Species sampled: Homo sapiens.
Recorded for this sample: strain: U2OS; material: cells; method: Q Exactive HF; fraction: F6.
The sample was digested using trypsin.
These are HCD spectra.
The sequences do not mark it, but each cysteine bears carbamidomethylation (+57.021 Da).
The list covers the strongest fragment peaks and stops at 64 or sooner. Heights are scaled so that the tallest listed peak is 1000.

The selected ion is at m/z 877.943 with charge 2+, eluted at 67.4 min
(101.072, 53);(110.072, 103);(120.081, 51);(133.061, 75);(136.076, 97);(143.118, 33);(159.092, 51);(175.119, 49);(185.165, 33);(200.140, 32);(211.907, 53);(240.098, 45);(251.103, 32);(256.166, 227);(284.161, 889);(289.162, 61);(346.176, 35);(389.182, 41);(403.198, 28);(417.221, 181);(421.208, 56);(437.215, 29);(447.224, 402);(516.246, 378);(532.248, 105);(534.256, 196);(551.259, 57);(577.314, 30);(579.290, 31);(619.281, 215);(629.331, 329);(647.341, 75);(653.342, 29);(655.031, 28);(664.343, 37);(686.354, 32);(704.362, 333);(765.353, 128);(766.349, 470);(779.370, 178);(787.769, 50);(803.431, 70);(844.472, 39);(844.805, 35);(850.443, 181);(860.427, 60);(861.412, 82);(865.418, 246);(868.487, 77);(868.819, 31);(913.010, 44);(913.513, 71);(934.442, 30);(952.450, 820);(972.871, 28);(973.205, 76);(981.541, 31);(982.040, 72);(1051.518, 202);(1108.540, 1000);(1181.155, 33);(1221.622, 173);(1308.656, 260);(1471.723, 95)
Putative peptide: [Acetyl]-AGLYSLGVSVFSDQGGR
Conf.: near certain
Runners-up: none found
Calculated monoisotopic mass: 1753.8635 Da | Bond coverage: 13 of 16 | Protein match: Protein phosphatase 1D (PPM1D, O15297) | Position in protein: 2-18 | Taxon: Homo sapiens | Stretches of unproven order: A1-L3
Assigned peaks: {"immonium Q": 101.07, "immonium F": 120.08, "immonium Y": 136.08, "y1": 175.12, "int(YS)": 251.10, "a3": 256.17, "b3": 284.16, "y3": 289.16, "y4": 417.22, "int(GLYS)": 421.21, "b4": 447.22, "b5-H2O": 516.25, "y5": 532.25, "b5": 534.26, "y6": 619.28, "b6-H2O": 629.33, "b6": 647.34, "b7-H2O": 686.35, "b7": 704.36, "y7": 766.35, "b8": 803.43, "y8": 865.42, "y9-H2O": 934.44, "y9": 952.45, "y10": 1051.52, "y11": 1108.54, "y12": 1221.62, "y13": 1308.66, "y14": 1471.72}